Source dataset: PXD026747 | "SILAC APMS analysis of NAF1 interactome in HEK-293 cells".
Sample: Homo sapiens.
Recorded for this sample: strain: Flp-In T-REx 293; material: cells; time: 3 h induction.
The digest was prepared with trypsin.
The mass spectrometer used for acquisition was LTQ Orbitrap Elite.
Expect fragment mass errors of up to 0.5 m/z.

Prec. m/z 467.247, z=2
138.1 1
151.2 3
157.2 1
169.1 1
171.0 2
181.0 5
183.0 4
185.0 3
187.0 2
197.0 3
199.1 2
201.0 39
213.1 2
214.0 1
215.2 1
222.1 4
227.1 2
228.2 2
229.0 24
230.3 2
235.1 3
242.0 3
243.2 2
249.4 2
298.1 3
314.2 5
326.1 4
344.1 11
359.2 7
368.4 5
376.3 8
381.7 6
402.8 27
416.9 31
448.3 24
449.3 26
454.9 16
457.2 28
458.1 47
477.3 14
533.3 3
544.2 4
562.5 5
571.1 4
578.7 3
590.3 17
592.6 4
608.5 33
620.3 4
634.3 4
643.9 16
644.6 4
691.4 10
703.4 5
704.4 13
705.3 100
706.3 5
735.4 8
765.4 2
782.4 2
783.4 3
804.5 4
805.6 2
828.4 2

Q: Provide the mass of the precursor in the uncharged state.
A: Applying (m/z − 1.00728) × 2 yields 932.479 Da.

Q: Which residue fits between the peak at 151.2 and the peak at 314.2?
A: A gap of 163.0 fits tyrosine (Y), residue mass 163.1.

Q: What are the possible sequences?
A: DLDIYYK[Label:2H(4)]
Reliability: 0.99

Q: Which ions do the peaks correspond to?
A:
| m/z | ion |
|---|---|
| 151.2 | y1 +K[Label:2H(4)] |
| 314.2 | y2 +Y |
| 477.3 | y3 +Y |
| 590.3 | y4 +I |
| 705.3 | y5 +D |
| 229.0 | b2 +DL |
| 344.1 | b3 +D |
| 457.2 | b4 +I |
| 620.3 | b5 +Y |
| 783.4 | b6 +Y |
| 326.1 | b3-H2O |
| 765.4 | b6-H2O |
| 201.0 | a2 |
| 458.1 | precursor-H2O^2 |
| 706.3 | y5 13C |

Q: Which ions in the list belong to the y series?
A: y1, y2, y3, y4 and y5.

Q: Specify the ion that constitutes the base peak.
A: m/z 705.3 represents y5, namely the last 5 residues (DIYYK), charge 1+.